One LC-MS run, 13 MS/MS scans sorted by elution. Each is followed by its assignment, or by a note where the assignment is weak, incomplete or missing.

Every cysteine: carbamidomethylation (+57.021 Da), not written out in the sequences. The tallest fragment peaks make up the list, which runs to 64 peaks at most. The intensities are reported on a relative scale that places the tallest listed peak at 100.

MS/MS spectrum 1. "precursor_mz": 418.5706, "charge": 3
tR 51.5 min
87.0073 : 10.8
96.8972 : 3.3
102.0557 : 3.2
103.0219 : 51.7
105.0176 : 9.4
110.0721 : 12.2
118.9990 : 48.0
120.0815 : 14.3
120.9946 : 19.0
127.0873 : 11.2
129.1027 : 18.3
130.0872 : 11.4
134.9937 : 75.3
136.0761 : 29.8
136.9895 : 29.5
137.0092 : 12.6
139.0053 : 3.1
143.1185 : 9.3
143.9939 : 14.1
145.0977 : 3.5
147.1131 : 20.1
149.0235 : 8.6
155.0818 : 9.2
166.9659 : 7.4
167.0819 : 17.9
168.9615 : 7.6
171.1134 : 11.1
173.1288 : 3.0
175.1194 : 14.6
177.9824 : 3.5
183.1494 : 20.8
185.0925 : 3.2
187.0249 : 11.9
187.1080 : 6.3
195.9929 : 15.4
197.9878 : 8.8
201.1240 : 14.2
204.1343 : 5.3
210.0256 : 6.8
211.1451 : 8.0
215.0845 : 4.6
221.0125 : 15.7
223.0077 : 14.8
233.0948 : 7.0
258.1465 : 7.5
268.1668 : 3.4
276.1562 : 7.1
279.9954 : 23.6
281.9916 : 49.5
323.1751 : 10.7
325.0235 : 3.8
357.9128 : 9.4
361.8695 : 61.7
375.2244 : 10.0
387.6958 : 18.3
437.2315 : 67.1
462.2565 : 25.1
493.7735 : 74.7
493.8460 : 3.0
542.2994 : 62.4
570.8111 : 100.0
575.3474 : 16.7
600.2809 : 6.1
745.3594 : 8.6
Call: LGPLVEQ[Deamidated]GRQR
How sure: 50%
Lower-ranked matches: LGPLVEQGRQ[Deamidated]R (confidence 50%)
What each peak is for the first candidate: immonium E (102.0557), a2+ (143.1185), b2+ (171.1134), y1+ (175.1194), b3+ (268.1668), y5++ (323.1751), y9+++ (361.8695), y6++ (387.6958), y7++ (437.2315), y8++ (493.7735), y9++ (542.2994), y10++ (570.8111)

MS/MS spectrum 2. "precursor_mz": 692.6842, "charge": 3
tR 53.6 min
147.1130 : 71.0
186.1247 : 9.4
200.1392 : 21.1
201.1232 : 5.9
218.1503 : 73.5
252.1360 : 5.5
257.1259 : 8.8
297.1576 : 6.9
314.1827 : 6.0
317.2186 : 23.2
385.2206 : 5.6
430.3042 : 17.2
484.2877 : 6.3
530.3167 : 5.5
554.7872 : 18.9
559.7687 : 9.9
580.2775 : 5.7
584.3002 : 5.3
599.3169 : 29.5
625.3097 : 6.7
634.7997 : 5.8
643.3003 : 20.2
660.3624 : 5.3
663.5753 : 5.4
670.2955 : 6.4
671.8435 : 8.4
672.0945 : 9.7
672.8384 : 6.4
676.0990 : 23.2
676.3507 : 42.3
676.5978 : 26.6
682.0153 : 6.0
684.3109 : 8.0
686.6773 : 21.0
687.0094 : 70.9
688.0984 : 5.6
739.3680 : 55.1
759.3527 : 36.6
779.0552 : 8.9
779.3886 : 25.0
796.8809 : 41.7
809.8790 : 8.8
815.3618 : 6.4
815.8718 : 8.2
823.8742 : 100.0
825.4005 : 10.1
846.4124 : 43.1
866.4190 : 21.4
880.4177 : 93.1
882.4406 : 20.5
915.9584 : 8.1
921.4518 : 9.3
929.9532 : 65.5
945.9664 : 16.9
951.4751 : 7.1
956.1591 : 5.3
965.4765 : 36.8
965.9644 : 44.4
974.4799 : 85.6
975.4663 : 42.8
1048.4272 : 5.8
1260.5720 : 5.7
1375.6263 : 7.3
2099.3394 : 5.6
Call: KGQAVDYD[Dehydrated]GSRTQEEIVAK
How sure: 50%
Lower-ranked matches: KGQAVDYDGS[Dehydrated]RTQEEIVAK (confidence 20%); KGQAVDYDGSRT[Dehydrated]QEEIVAK (confidence 5%); KGQAVDYDGSRTQE[Dehydrated]EIVAK (confidence 5%)
What each peak is for the first candidate: y1+ (147.1130), b2+ (186.1247), y2-H2O+ (200.1392), y2-NH3+ (201.1232), y2+ (218.1503), int. GQA (257.1259), b3-NH3+ (297.1576), b3+ (314.1827), y3+ (317.2186), b4+ (385.2206), y4+ (430.3042), b5+ (484.2877), b11++ (580.2775), b6+ (599.3169), parent-H2O+++ (686.6773), parent-NH3+++ (687.0094), y13++ (739.3680), b14++ (759.3527), y14++ (796.8809), b15-NH3++ (815.3618), b15++ (823.8742), y15++ (846.4124), b16++ (880.4177), b17++ (929.9532), y17++ (945.9664), b18++ (965.4765), y18-NH3++ (965.9644), y18++ (974.4799)

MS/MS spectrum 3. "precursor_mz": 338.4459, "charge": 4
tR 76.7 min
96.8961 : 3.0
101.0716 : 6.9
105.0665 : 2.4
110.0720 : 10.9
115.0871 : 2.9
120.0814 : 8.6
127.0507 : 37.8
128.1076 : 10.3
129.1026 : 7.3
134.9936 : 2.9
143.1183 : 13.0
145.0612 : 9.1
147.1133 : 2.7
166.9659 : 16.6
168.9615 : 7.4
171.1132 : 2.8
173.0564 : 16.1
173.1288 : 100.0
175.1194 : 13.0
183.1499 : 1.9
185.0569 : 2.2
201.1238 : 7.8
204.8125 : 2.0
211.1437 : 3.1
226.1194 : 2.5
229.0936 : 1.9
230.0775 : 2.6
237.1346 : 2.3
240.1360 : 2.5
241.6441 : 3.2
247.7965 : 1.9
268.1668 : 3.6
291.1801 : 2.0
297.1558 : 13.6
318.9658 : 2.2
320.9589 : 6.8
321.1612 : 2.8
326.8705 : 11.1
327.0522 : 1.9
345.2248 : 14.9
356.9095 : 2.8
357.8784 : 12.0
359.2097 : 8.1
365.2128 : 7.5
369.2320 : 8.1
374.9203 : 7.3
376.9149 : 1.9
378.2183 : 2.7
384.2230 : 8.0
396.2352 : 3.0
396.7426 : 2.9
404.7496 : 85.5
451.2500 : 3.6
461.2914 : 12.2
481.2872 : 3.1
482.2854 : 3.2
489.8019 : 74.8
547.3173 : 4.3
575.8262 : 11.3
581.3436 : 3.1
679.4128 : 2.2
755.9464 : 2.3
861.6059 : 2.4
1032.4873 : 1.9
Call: SIGDGIARVHGLR
How sure: 99%
Lower-ranked matches: none in contention
Backbone bonds with an ion: 10 of 12
What each peak is: immonium H (110.0720), int. IG-CO (143.1183), int. GD-CO (145.0612), int. IG (171.1132), int. GD (173.0564), a2+ (173.1288), y1+ (175.1194), b2+ (201.1238), int. GDG (230.0775), int. VH (237.1346), b3-H2O+ (240.1360), y4++ (241.6441), y5++ (291.1801), y9+++ (326.8705), y3+ (345.2248), y10+++ (365.2128), y6++ (369.2320), y11+++ (384.2230), y7-NH3++ (396.2352), y7++ (404.7496), y8++ (461.2914), y9-NH3++ (481.2872), y4+ (482.2854), y9++ (489.8019), y10++ (547.3173), y11++ (575.8262)

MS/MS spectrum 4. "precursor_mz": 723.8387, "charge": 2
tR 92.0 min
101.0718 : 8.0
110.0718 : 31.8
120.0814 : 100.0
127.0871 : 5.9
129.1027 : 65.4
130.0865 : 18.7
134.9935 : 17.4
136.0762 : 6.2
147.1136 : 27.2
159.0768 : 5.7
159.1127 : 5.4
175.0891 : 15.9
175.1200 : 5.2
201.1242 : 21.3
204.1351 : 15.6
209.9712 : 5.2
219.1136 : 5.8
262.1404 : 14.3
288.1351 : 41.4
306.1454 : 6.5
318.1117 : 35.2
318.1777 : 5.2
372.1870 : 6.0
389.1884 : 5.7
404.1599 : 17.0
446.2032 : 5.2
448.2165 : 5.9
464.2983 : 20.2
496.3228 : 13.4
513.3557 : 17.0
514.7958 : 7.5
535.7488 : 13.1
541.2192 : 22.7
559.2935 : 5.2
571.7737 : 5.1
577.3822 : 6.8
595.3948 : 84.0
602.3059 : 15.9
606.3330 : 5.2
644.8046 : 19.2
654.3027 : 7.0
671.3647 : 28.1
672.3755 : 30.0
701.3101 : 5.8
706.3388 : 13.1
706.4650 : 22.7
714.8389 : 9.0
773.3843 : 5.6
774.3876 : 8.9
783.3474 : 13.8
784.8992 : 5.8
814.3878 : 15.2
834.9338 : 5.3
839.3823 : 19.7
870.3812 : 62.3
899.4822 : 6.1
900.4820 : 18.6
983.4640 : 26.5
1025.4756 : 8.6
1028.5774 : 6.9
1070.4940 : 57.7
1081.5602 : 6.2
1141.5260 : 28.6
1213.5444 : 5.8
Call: GTFASLSELHCD[Dehydrated]K
How sure: 85%
Lower-ranked matches: none in contention
Backbone bonds with an ion: 10 of 12
What each peak is: immonium H (110.0718), immonium F (120.0814), y1-H2O+ (129.1027), y1-NH3+ (130.0865), y1+ (147.1136), b2+ (159.0768), int. SL (201.1242), int. FA (219.1136), b3-H2O+ (288.1351), b3+ (306.1454), y3+ (404.1599), b5-H2O+ (446.2032), y9++ (535.7488), y4+ (541.2192), b6-H2O+ (559.2935), y11++ (644.8046), y5+ (654.3027), parent-H2O++ (714.8389), y6+ (783.3474), y7+ (870.3812), y8+ (983.4640), y9+ (1070.4940), y10+ (1141.5260)

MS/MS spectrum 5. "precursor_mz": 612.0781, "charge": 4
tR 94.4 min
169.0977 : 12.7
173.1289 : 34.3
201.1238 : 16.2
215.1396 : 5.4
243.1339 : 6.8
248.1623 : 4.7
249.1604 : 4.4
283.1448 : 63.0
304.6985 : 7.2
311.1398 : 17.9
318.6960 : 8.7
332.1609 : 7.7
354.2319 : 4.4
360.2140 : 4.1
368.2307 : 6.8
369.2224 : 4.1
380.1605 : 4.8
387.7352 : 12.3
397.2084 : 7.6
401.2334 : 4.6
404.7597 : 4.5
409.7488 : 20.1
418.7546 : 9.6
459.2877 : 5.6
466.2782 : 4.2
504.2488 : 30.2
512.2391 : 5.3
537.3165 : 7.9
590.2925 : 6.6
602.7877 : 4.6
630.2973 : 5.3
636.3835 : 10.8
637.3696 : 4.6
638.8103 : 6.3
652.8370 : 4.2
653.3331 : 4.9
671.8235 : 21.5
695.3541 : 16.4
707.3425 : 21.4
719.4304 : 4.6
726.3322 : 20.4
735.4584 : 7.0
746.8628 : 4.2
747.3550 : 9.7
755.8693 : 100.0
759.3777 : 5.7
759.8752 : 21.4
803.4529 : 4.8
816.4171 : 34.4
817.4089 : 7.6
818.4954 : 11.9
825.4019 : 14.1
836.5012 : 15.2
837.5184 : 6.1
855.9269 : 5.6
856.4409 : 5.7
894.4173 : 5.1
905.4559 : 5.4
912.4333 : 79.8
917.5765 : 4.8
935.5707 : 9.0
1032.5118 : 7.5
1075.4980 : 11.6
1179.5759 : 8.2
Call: KVTHAVVTVPAYFNDAQRQ[Deamidated]ATK
How sure: 45%
Lower-ranked matches: KVTHAVVTVPAYFNDAQ[Deamidated]RQATK (confidence 40%); KVTHAVVTVPAYFN[Deamidated]DAQRQATK (confidence 10%)
What each peak is for the first candidate: int. PA (169.0977), int. VT-CO (173.1289), int. VT (201.1238), y2+ (248.1623), int. YF-CO (283.1448), int. YF (311.1398), b6++ (318.6960), int. PAY (332.1609), b7++ (368.2307), b8-H2O++ (409.7488), b8++ (418.7546), b9-H2O++ (459.2877), b4+ (466.2782), y13+++ (504.2488), b5+ (537.3165), y10++ (590.2925), b6+ (636.3835), y11++ (671.8235), y12++ (707.3425), b7+ (735.4584), y13-H2O++ (746.8628), y13-NH3++ (747.3550), y13++ (755.8693), b8-H2O+ (818.4954), b8+ (836.5012), y15++ (855.9269), y16++ (905.4559), b9+ (935.5707), y9+ (1032.5118), y10+ (1179.5759)

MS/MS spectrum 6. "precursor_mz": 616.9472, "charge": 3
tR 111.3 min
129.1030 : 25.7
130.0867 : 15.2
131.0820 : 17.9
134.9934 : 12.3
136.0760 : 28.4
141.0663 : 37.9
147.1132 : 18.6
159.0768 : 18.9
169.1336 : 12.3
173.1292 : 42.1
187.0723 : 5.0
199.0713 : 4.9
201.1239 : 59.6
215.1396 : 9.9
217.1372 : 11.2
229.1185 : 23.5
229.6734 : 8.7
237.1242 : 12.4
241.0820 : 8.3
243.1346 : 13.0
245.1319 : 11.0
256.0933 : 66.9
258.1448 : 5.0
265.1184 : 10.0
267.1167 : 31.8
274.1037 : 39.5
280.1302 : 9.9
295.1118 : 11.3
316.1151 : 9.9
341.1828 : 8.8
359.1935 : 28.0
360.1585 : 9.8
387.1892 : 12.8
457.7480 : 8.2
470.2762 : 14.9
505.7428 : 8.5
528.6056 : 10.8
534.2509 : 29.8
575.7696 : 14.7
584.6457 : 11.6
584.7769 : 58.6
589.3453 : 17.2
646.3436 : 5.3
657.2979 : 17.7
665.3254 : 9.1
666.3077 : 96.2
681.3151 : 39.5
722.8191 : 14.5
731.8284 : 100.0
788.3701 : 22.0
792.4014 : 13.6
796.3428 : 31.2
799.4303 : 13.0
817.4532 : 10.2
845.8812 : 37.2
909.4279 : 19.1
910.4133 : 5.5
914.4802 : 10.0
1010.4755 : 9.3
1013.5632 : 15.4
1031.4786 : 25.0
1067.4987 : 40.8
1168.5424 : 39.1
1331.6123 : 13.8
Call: GTDIMYTGTLDCW[Dioxidation]RK
How sure: 90%
Lower-ranked matches: none in contention
Backbone bonds with an ion: 11 of 14
What each peak is: y1-H2O+ (129.1030), y1-NH3+ (130.0867), a2+ (131.0820), immonium Y (136.0760), b2-H2O+ (141.0663), y1+ (147.1132), b2+ (159.0768), int. DI-CO (201.1239), int. TL (215.1396), int. IM-CO (217.1372), int. DI (229.1185), int. YT-CO (237.1242), int. IM (245.1319), b3-H2O+ (256.0933), int. YT (265.1184), int. MY-CO (267.1167), b3+ (274.1037), int. MY (295.1118), a4+ (359.1935), int. DIM (360.1585), b4+ (387.1892), y7++ (505.7428), y8++ (534.2509), y9-H2O++ (575.7696), y9++ (584.7769), y10-H2O++ (657.2979), y10++ (666.3077), y4+ (681.3151), y11-H2O++ (722.8191), y11++ (731.8284), y12++ (788.3701), y5+ (796.3428), y13++ (845.8812), y6+ (909.4279), y7+ (1010.4755), y8+ (1067.4987), y10+ (1331.6123)

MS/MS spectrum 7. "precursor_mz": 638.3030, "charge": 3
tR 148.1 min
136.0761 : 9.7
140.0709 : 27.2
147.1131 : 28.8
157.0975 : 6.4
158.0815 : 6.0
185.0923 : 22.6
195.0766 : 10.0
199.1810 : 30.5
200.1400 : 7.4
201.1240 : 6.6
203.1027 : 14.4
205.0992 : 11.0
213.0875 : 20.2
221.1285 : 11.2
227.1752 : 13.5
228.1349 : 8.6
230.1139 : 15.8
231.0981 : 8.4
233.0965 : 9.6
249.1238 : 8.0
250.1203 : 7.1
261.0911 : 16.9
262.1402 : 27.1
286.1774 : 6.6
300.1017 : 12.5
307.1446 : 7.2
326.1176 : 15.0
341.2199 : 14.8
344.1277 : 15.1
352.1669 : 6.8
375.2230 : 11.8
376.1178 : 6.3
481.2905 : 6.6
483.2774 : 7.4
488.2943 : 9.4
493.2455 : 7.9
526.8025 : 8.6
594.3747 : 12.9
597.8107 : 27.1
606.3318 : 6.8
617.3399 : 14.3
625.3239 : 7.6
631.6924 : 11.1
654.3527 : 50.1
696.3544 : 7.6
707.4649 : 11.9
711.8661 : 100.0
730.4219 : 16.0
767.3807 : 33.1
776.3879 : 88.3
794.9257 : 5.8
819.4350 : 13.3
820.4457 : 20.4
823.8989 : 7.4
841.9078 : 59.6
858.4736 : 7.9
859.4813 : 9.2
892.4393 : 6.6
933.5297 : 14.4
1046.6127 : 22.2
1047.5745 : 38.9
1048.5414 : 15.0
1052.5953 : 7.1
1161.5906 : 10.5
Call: ETMQ[Deamidated]DLNDRLASYLDK
How sure: 99%
Lower-ranked matches: none in contention
Backbone bonds with an ion: 12 of 15
What each peak is: immonium Y (136.0761), y1+ (147.1131), int. LN-CO (200.1400), a2+ (203.1027), int. TM-CO (205.0992), b2-H2O+ (213.0875), int. LN (228.1349), b2+ (231.0981), int. TM (233.0965), int. MQ[Deamidated] (261.0911), y2+ (262.1402), b3-H2O+ (344.1277), y3+ (375.2230), int. MQ[Deamidated]D (376.1178), y8++ (483.2774), y10++ (597.8107), y5+ (625.3239), y11++ (654.3527), y6+ (696.3544), y12++ (711.8661), y13-H2O++ (767.3807), y13++ (776.3879), y14++ (841.9078), y15++ (892.4393)

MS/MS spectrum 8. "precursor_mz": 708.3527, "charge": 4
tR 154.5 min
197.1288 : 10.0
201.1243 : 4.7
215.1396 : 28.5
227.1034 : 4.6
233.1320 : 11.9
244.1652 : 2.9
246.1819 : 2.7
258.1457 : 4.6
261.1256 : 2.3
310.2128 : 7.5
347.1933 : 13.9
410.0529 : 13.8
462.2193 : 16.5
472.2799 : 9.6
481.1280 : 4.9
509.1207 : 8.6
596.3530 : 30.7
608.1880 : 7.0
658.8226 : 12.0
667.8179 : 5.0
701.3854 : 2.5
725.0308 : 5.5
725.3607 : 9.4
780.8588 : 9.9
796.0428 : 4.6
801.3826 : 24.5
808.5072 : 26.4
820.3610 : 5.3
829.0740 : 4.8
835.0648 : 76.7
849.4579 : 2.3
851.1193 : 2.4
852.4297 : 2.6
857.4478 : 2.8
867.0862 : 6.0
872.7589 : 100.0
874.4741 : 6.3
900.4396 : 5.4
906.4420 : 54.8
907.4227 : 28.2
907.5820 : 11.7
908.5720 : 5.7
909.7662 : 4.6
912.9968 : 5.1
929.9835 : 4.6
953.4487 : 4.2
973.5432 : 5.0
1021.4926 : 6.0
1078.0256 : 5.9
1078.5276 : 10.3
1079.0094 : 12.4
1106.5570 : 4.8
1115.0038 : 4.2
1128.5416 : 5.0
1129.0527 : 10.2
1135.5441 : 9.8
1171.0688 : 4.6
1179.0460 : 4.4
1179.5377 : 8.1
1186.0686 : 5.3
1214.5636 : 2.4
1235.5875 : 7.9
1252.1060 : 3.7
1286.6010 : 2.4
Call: ITITNDQNRLTPEEIERMVN[Deamidated]DAEK
How sure: 85%
Lower-ranked matches: none in contention
Backbone bonds with an ion: 11 of 23
What each peak is: b2-H2O+ (197.1288), b2+ (215.1396), int. PE (227.1034), y2-H2O+ (258.1457), b3-H2O+ (310.2128), y3+ (347.1933), y4+ (462.2193), y11++ (667.8179), y18+++ (725.0308), y18+++ 13C (725.3607), y13++ (780.8588), y20+++ (801.3826), y21+++ (835.0648), b22+++ (852.4297), y22+++ (872.7589), b8+ (900.4396), y23+++ (906.4420), y18-NH3++ (1078.5276), y19-H2O++ (1135.5441), y21++ (1252.1060)

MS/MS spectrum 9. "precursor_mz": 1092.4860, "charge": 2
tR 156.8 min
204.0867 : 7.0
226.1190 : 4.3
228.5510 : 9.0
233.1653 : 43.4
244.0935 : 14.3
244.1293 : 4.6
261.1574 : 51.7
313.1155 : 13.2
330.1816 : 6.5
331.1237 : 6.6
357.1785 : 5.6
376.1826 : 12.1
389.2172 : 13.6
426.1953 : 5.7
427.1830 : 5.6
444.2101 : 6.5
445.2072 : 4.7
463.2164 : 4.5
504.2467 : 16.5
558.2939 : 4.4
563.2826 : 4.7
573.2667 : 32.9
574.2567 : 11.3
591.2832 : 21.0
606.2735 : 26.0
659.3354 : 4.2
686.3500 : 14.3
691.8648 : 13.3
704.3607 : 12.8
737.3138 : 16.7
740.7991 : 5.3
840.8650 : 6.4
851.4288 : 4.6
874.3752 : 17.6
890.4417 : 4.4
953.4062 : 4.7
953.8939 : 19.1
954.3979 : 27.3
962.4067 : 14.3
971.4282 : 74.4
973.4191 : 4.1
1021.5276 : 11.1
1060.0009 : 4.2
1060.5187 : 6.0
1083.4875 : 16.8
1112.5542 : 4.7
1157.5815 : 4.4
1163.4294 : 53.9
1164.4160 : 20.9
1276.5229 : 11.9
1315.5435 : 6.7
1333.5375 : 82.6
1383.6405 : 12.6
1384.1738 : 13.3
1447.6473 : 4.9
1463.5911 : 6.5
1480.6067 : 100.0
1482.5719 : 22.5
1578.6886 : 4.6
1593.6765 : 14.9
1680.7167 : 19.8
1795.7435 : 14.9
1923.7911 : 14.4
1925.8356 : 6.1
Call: unidentified

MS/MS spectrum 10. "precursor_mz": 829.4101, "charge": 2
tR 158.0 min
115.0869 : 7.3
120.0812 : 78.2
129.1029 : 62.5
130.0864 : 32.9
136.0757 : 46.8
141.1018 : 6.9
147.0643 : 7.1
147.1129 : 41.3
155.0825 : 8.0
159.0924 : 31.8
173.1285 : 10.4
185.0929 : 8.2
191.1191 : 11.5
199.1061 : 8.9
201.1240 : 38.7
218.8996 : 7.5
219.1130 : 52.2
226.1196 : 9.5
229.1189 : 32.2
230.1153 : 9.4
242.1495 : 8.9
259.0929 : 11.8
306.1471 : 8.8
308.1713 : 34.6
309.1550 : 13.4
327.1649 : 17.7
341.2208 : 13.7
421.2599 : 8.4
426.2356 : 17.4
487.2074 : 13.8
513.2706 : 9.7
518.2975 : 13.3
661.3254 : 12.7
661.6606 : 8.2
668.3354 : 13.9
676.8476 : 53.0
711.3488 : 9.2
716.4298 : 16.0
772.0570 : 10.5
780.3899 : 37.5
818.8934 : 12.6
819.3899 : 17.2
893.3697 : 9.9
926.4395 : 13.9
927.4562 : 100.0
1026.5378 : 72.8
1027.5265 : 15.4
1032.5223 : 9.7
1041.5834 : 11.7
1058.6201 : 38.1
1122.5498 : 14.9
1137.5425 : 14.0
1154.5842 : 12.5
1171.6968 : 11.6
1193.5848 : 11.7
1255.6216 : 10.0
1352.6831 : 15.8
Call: FASPTQVFFDSANVK
How sure: 90%
Lower-ranked matches: none in contention
Backbone bonds with an ion: 9 of 14
What each peak is: immonium F (120.0812), y1-H2O+ (129.1029), y1-NH3+ (130.0864), y1+ (147.1129), int. SP (185.0929), a2+ (191.1191), int. PT (199.1061), b2+ (219.1130), int. TQ (230.1153), b3+ (306.1471), int. PTQ-H2O (309.1550), int. PTQ (327.1649), int. PTQV (426.2356), y5+ (518.2975), y12-NH3++ (668.3354), y12++ (676.8476), y13-H2O++ (711.3488), y7+ (780.3899), y8+ (927.4562), y9+ (1026.5378), y10+ (1154.5842), y11+ (1255.6216), y12+ (1352.6831)

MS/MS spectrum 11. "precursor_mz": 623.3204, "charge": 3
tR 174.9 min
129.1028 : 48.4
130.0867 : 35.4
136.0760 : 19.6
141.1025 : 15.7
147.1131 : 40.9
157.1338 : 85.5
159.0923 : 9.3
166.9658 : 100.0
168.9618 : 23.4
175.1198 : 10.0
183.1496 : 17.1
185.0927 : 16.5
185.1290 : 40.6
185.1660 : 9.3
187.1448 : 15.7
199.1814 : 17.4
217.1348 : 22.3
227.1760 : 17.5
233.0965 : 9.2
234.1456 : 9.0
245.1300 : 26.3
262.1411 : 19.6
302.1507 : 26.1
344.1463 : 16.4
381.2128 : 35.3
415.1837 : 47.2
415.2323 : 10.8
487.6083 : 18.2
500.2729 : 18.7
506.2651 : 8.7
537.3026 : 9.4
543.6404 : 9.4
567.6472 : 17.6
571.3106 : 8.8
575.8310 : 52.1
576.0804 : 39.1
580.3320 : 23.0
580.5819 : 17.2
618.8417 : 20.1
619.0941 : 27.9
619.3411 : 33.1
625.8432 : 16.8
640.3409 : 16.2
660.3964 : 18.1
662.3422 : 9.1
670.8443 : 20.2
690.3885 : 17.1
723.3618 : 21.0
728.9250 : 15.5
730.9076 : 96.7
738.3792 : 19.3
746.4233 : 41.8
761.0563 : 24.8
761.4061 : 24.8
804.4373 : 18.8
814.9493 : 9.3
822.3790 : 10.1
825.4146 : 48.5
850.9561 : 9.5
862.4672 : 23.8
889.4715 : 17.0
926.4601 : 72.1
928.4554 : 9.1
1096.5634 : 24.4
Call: AIDDIPFGITSNSGVFSK
How sure: 99%
Lower-ranked matches: none in contention
Backbone bonds with an ion: 11 of 17
What each peak is: y1-H2O+ (129.1028), y1-NH3+ (130.0867), y1+ (147.1131), a2+ (157.1338), b2+ (185.1290), y2+ (234.1456), int. PFG (302.1507), int. IDD (344.1463), y3+ (381.2128), b4+ (415.1837), int. IPFG (415.2323), y5+ (537.3026), y13++ (670.8443), y7+ (738.3792), y8+ (825.4146), y9+ (926.4601), y11+ (1096.5634)

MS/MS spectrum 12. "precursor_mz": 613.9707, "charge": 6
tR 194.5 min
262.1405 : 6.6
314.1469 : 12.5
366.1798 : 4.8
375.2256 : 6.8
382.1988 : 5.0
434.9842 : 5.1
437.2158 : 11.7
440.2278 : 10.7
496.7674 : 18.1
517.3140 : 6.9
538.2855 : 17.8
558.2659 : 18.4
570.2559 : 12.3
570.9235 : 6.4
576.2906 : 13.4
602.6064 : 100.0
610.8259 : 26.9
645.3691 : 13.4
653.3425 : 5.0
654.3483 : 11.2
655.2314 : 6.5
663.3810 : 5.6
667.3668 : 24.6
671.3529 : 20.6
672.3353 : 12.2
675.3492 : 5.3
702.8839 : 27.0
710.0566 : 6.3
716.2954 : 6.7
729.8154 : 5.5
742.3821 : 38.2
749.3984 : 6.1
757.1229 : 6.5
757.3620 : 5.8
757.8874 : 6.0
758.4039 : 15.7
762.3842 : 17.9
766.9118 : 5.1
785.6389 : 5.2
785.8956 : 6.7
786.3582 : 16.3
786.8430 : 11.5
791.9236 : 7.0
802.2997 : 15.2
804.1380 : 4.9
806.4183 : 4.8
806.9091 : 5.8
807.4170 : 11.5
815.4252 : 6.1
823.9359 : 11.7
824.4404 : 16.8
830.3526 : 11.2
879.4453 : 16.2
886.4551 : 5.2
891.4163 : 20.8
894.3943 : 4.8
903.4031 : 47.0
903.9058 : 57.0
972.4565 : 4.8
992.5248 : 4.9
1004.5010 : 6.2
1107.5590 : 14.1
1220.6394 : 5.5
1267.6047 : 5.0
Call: N[Deamidated]LNQALLDLHALGSARTDPHLCDFLESHYLDK picked at isotope +1
How sure: 45%
Lower-ranked matches: NLN[Deamidated]QALLDLHALGSARTDPHLCDFLESHYLDK picked at isotope +1 (confidence 20%); NLNQALLDLHALGSARTDPHLCDFLESHYLDK picked at isotope +2 (confidence 15%); NLNQ[Deamidated]ALLDLHALGSARTDPHLCDFLESHYLDK picked at isotope +1 (confidence 5%)
What each peak is for the first candidate: y2+ (262.1405), y3+ (375.2256), y7-H2O++ (437.2158), y4+ (538.2855), y9++ (576.2906), y5+ (675.3492), b15-NH3++ (758.4039), y6+ (762.3842), b15++ (766.9118), y7+ (891.4163), b19-H2O++ (992.5248), y8+ (1004.5010)

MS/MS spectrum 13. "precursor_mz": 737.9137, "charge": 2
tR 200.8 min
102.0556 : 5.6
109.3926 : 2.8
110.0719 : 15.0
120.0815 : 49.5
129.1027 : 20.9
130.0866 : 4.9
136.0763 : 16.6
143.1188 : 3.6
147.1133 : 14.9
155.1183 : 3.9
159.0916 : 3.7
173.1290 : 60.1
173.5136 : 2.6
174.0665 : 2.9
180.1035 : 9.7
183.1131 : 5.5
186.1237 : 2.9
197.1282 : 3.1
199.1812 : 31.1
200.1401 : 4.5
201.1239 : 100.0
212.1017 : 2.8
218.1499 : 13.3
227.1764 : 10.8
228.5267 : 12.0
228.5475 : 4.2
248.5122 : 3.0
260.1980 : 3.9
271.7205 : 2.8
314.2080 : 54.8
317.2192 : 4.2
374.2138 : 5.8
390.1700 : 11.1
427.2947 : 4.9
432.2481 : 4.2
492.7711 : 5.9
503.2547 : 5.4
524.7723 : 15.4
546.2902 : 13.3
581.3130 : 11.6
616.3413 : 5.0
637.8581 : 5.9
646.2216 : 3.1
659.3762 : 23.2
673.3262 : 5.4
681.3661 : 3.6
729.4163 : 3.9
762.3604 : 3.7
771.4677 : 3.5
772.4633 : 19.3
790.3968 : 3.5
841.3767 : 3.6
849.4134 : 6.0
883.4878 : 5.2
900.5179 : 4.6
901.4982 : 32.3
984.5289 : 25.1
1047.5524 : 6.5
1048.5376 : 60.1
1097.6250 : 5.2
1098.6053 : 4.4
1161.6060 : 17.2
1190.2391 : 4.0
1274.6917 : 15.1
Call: TVLIM[Oxidation]ELINN[Deamidated]VAK
How sure: 95%
Lower-ranked matches: none in contention
Backbone bonds with an ion: 11 of 12
What each peak is: immonium E (102.0556), y1-H2O+ (129.1027), y1-NH3+ (130.0866), y1+ (147.1133), a2+ (173.1290), b2-H2O+ (183.1131), int. LI-CO (199.1812), y2-H2O+ (200.1401), b2+ (201.1239), y2+ (218.1499), int. LI (227.1764), b3+ (314.2080), y3+ (317.2192), int. LIM[Oxidation] (374.2138), int. IM[Oxidation]E (390.1700), b4+ (427.2947), y4+ (432.2481), y9-CH4SO++ (492.7711), int. LIM[Oxidation]E (503.2547), y9++ (524.7723), y5+ (546.2902), y10++ (581.3130), y11++ (637.8581), y6+ (659.3762), y7+ (772.4633), y8-H2O+ (883.4878), y8+ (901.4982), y9+ (1048.5376), y10-CH4SO+ (1097.6250), y10+ (1161.6060), y11+ (1274.6917)

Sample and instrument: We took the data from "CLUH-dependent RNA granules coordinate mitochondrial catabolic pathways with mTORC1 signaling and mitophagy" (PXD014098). The origin of the sample is Mus musculus. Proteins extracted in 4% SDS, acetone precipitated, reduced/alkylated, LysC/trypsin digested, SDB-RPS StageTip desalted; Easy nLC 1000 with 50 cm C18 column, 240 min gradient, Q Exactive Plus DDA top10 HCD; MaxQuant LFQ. The sample: material: primary hepatocytes; genotype: liver-specific Cluh knockout. Cleaved with trypsin. Which fragmentation method? HCD.